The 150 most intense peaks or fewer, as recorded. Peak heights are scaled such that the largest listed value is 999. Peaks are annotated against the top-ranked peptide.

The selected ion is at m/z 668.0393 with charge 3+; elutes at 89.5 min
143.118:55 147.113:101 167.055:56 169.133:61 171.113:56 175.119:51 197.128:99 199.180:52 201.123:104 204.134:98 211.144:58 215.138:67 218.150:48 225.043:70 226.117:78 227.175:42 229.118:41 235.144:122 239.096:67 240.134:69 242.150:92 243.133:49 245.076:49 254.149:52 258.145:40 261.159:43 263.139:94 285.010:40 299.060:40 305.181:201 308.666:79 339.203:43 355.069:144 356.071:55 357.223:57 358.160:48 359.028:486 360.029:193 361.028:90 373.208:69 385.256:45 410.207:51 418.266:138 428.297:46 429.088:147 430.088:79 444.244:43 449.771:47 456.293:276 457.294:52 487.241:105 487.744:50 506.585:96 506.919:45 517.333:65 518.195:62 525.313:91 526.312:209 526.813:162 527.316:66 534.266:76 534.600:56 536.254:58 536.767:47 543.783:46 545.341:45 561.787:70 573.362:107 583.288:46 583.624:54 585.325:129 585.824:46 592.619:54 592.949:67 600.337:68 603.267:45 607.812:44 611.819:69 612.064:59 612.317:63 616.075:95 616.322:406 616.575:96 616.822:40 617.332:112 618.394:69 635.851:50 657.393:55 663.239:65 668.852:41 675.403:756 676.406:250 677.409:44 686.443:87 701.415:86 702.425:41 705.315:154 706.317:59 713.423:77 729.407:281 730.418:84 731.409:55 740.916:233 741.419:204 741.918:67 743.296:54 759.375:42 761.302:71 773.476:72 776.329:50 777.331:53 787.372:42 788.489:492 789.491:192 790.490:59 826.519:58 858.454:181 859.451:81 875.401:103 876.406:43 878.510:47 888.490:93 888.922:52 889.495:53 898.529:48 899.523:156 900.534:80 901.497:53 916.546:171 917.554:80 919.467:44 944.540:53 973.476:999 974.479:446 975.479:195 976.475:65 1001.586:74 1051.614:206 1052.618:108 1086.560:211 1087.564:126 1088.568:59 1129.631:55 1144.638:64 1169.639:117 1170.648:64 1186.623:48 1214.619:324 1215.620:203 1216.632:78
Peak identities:
143.118 int IG-CO
147.113 y1+
171.113 int IG
197.128 int LT-H2O
201.123 y4-NH3++
204.134 y2+
215.138 int LT
229.118 int DL
240.134 int GTV-H2O
242.150 int LQ
243.133 int LE
245.076 int ED
258.145 int GTV
305.181 y3+
308.666 b5++
357.223 b3+
358.160 int LED
418.266 y4+
428.297 a4+
449.771 y9-H2O++
456.293 b4+
457.294 b4+ isotope
487.241 b8++
487.744 b8++ isotope
517.333 y5+
543.783 b9++
607.812 b10++
616.322 b5+
657.393 y7-H2O+
675.403 y7+
676.406 y7+ isotope
677.409 y7+ 2nd isotope
701.415 a6+
702.425 a6+ isotope
729.407 b6+
788.489 y8+
789.491 y8+ isotope
790.490 y8+ 2nd isotope
858.454 b7+
859.451 b7+ isotope
898.529 y9-H2O+
899.523 y9-NH3+
900.534 y9-NH3+ isotope
916.546 y9+
917.554 y9+ isotope
973.476 b8+
974.479 b8+ isotope
975.479 b8+ 2nd isotope
976.475 b8+ 3rd isotope
1086.560 b9+
1087.564 b9+ isotope
1088.568 b9+ 2nd isotope
1186.623 a10+
1214.619 b10+
1215.620 b10+ isotope
1216.632 b10+ 2nd isotope
Possible identities: {"RSIVC(+57.02)LEDLQIGTVLTGK": "confident, 99%"}
Formula: C86H152N24O28S
Explained intensity: 53%
From protein: S1 RNA-binding domain-containing protein 1 (SRBD1, Q8N5C6)
Residues: 908-925
Protein's organism: Homo sapiens
Residues the ladder does not order: R1-I3, G12-T13

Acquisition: The material is from Homo sapiens. Recorded for this sample: strain: NB4; material: cells; medium: RPMI-1640; method: label-free nanoLC-MS/MS, Q Exactive, Top10 HCD. The proteins underwent trypsin digestion. Which fragmentation method? HCD.